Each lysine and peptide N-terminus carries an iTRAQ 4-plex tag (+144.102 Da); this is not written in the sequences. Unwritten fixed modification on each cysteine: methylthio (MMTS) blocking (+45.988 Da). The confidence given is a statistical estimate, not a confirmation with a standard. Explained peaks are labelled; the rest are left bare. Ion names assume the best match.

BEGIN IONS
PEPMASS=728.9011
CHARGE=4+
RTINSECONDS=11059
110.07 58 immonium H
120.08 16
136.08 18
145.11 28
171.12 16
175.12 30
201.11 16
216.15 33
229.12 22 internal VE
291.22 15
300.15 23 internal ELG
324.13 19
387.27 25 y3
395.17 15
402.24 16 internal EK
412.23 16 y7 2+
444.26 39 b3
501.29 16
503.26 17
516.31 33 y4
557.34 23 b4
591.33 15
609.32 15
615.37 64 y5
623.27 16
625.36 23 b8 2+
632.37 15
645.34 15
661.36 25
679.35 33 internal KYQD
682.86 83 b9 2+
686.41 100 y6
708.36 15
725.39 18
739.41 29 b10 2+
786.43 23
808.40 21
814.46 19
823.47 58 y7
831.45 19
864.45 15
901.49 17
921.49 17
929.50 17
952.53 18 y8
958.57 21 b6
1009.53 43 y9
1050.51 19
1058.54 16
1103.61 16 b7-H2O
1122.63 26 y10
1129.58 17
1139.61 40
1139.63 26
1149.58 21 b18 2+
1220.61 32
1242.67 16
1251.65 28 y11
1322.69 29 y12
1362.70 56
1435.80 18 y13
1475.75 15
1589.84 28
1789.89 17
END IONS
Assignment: AVELEKYQDILAELGEHAVEVLR (99%)
Explained intensity: 52%

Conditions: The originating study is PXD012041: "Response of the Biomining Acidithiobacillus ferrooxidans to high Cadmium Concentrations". This one is from Acidithiobacillus ferrooxidans ATCC 53993. Conditions of this sample: strain: ATCC 53993; material: cells; itraq mix: control (114), adapted to 100 mM CdSO4 (115), 60 min shock in 75 mM CdSO4 (116). The peptides come from proteins digested with trypsin. Acquisition instrument: TripleTOF 5600.